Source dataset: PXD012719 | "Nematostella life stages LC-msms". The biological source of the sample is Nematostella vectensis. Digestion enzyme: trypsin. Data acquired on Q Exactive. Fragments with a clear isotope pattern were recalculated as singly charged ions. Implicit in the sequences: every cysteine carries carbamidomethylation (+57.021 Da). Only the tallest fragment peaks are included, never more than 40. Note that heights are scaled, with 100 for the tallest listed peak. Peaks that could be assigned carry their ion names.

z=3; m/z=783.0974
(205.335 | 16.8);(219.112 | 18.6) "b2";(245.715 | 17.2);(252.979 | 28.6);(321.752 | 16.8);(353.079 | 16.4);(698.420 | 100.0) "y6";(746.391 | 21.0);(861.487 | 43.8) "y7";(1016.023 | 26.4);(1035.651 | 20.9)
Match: AFLPGIISLSMDQLYPILAER, 0.60